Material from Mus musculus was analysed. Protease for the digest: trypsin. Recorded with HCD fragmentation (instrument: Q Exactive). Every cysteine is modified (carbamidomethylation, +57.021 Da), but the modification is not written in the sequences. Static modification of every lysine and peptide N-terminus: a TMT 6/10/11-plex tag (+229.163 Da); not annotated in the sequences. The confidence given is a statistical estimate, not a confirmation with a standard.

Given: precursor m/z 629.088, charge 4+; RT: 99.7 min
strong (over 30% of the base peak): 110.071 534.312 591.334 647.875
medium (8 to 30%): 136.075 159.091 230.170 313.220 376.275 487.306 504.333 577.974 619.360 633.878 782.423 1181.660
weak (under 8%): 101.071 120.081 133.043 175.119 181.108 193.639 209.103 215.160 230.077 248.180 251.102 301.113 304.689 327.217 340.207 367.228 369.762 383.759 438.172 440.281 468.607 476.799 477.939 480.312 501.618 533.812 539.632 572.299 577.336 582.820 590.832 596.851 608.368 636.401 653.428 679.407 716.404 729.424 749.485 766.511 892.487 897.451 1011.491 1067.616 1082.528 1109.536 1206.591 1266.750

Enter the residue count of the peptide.
17 residues long.

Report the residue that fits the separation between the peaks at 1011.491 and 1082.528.
Peak-to-peak difference 71.037; matches alanine (A), residue mass 71.037.

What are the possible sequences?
{"RAPVIWDNIHANDYDQK": "99%"}

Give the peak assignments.
101.071 -> imm. Q; 110.071 -> imm. H; 136.075 -> imm. Y; 159.091 -> imm. W; 181.108 -> int. HA-CO; 193.639 -> b1²⁺; 209.103 -> int. HA; 230.077 -> int. DN; 230.170 -> tag ion; 301.113 -> int. AND; 327.217 -> b4²⁺; 376.275 -> y1; 383.759 -> b5²⁺; 438.172 -> int. HAND; 440.281 -> b2-NH3; 476.799 -> b6²⁺; 477.939 -> b10³⁺; 487.306 -> y2-NH3; 501.618 -> b11³⁺; 504.333 -> y2; 534.312 -> b7²⁺; 539.632 -> b12³⁺; 577.974 -> b13³⁺; 582.820 -> b8-NH3²⁺; 591.334 -> b8²⁺; 619.360 -> y3; 636.401 -> b4-NH3; 647.875 -> b9²⁺; 653.428 -> b4; 716.404 -> b10²⁺; 749.485 -> b5-NH3; 766.511 -> b5; 782.423 -> y4; 897.451 -> y5; 1011.491 -> y6; 1067.616 -> b7; 1082.528 -> y7; 1181.660 -> b8

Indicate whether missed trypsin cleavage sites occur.
Missed cleavages: 1; C-terminal to R1.

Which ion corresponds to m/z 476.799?
It is b6²⁺ at m/z 476.799: the first 6 residues (RAPVIW), charge 2+.